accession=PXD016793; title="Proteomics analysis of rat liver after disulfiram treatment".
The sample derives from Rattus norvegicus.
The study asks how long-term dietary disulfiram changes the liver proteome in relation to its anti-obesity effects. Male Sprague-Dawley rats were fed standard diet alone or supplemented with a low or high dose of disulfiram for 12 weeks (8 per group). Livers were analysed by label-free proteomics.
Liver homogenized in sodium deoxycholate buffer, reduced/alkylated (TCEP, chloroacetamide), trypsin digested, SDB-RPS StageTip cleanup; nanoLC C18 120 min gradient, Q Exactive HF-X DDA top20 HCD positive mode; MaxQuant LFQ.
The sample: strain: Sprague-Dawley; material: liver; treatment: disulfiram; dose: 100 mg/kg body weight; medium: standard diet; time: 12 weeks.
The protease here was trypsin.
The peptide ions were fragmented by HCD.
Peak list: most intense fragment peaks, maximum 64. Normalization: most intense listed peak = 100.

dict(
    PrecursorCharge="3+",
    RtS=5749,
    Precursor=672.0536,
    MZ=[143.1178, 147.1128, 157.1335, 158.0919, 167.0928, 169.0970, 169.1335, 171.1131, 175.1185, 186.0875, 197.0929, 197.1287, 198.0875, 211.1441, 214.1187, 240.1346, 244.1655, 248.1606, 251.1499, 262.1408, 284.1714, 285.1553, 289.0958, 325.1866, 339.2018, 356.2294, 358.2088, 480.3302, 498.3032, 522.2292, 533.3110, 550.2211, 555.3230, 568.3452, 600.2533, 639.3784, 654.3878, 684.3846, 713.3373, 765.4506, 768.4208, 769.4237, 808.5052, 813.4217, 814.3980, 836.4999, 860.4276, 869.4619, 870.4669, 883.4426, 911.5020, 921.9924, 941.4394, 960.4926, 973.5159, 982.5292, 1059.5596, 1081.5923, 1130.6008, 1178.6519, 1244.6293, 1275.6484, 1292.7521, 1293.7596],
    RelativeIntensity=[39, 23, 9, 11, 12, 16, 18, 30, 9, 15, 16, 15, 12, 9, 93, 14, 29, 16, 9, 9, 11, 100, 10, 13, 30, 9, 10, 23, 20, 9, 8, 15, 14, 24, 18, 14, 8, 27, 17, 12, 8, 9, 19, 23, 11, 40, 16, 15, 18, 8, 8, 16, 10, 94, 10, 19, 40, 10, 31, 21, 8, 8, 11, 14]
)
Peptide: RIPLPTSAPVAEQVSALHK - confident
Precursor mass error: +0.9 ppm
Share of listed intensity explained: 17%
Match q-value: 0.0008
Protein's organism: Rattus norvegicus
Cleavage: one end was not made by the enzyme
Order not shown by the fragments: R1-L4, P5-S7, E12-Q13, S15-L17
Fragment annotation:
m/z 147.1128: y1
m/z 175.1185: b3-H2O^2
m/z 284.1714: y2
m/z 480.3302: b4
m/z 555.3230: y5
m/z 654.3878: y6
m/z 765.4506: b7
m/z 808.5052: a8
m/z 836.4999: b8
m/z 911.5020: y8
m/z 982.5292: y9
m/z 1081.5923: y10
m/z 1178.6519: y11